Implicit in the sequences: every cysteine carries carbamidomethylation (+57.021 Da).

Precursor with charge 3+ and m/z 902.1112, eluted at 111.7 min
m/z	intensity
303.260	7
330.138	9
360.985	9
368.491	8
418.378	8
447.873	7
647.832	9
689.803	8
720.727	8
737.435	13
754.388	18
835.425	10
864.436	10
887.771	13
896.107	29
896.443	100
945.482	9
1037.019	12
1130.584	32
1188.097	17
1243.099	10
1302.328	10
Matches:
- NSQDGISLIQTAEGALTETHAILQR plus a calcium ion in place of two protons (+37.947 Da), site not determined 40%
- another sequence or form 60%
Matched peaks:
303.260	7	n/a
330.138	9	b3
360.985	9	n/a
368.491	8	n/a
418.378	8	n/a
447.873	7	n/a
647.832	9	n/a
689.803	8	n/a
720.727	8	n/a
737.435	13	y6
754.388	18	n/a
835.425	10	n/a
864.436	10	n/a
887.771	13	n/a
896.107	29	precursor-18(3+)
896.443	100	precursor-17(3+)
945.482	9	y17(2+)
1037.019	12	y19-17(2+)
1130.584	32	y21(2+)
1188.097	17	y22(2+)
1243.099	10	y23-18(2+)
1302.328	10	n/a

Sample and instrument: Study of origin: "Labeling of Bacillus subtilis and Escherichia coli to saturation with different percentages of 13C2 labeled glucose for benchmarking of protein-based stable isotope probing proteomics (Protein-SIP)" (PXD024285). The study's record names Escherichia coli and Bacillus subtilis subsp. subtilis 6051-HGW. Sample conditions: strain: ATCC 6051; material: cells; medium: Bacillus minimal medium with glucose; treatment: glucose-2-13C labeling; dose: 0% 13C2 glucose (natural abundance). Enzyme used for proteolysis: trypsin. MS2 spectra: HCD, acquired on Q Exactive Plus.